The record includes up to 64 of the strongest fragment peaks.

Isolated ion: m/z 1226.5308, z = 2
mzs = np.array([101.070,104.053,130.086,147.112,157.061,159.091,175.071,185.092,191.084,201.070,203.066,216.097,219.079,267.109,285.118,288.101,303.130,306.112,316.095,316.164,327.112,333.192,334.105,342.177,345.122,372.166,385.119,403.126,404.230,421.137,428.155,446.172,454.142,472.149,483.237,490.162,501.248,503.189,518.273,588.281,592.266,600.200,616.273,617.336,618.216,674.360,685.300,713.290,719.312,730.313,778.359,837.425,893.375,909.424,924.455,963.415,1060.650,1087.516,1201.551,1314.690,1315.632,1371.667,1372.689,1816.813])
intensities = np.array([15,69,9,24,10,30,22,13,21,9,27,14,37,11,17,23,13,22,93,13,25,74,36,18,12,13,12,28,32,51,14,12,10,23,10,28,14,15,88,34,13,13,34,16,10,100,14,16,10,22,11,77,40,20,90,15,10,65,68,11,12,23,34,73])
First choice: DSMSSQPSC(cam)TGLNYSYGVNAWK, 99%
Formula: C104H154N28O37S2 | Bond coverage: 15 of 21 | Observed mass: 2451.047 Da
Annotation: 147.112 [y1], 333.192 [y2], 404.230 [y3], 518.273 [y4], 617.336 [y5], 674.360 [y6], 837.425 [y7], 924.455 [y8], 1087.516 [y9], 1201.551 [y10], 1371.667 [y12], 1816.813 [y16], 203.066 [b2], 334.105 [b3], 421.137 [b4], 130.086 [y1-NH3], 316.164 [y2-NH3], 501.248 [y4-NH3], 316.095 [b3-H2O], 403.126 [b4-H2O], 490.162 [b5-H2O], 618.216 [b6-H2O], 175.071 [a2], 306.112 [a3], 185.092 [internal PS], 191.084 [internal SM-CO], 201.070 [internal SM-H2O], 216.097 [internal SQ], 219.079 [internal SM], 285.118 [internal SSQ-H2O], 303.130 [internal SSQ], 327.112 [internal PSC(cam)-H2O], 342.177 [internal GVNA], 345.122 [internal PSC(cam)], 372.166 [internal NAW], 446.172 [internal PSC(cam)T], 503.189 [internal PSC(cam)TG], 616.273 [internal PSC(cam)TGL], 101.070 [imm Q], 104.053 [imm M], 159.091 [imm W]

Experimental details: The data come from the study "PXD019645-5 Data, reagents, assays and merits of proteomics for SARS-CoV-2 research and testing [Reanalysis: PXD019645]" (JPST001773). Protein cleavage by trypsin. Instrument | Orbitrap Fusion Lumos.